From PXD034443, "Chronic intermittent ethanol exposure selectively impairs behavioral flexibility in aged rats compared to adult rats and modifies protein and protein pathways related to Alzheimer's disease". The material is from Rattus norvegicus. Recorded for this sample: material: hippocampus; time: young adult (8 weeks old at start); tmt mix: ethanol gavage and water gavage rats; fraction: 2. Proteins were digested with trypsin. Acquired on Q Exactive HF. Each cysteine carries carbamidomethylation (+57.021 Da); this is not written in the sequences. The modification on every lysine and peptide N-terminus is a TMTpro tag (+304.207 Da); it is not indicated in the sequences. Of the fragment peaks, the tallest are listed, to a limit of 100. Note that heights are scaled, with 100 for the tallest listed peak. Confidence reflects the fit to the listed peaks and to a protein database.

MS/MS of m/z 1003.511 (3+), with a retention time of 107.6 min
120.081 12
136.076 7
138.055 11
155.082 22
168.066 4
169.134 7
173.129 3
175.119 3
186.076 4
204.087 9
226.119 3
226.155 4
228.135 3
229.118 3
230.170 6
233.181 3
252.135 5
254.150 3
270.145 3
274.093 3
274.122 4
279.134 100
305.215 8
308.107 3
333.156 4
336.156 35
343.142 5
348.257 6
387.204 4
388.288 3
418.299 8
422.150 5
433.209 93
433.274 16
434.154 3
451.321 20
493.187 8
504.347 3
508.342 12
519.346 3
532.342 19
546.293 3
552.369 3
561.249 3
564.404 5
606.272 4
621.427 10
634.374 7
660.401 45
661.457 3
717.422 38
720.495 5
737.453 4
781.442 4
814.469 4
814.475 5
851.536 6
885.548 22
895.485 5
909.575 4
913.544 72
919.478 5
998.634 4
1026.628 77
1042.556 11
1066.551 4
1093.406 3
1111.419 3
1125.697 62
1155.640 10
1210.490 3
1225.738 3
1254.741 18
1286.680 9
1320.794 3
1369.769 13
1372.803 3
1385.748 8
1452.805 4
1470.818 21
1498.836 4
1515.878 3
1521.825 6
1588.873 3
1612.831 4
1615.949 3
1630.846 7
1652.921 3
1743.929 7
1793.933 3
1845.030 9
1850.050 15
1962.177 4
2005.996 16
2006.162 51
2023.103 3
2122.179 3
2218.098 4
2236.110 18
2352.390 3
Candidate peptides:
1. QVQGPVLVEDTCLCFNALGGLPGPY (confidence 0.99)
Calculated monoisotopic mass: 3007.5108 Da | Explained intensity: 67% | Cleavages seen: 18 of 24 | Taxon: Rattus norvegicus | Observed mass: 3007.511 Da | Specificity: one end was not made by the enzyme | Residues whose order the peaks leave open: C14-A17, L18-G20, P24-Y25
Fragment assignments:
y2+	279.134
y3+	336.156
y4+	433.209
y5+	546.293
b1+	433.274
b2+	532.342
b3+	660.401
b4+	717.422
b5+	814.475
b6+	913.544
b7+	1026.628
b8+	1125.697
b9+	1254.741
b10+	1369.769
b11+	1470.818
b12+	1630.846
b13+	1743.929
b17+	2236.110
b11-H2O+	1452.805
b12-H2O+	1612.831
b17-H2O+	2218.098
a2+	504.347
a6+	885.548
a7+	998.634
int(GP)	155.082
int(VQ)	228.135
int(VE)	229.118
int(PGP)	252.135
int(GPV)	254.150
int(CL)	274.122
int(CF)	308.107
int(FNA)	333.156
int(CFN)	422.150
int(CLC)	434.154
int(CFNA)	493.187
Imm-F	120.081
Imm-Y	136.076
cleaved tag	305.215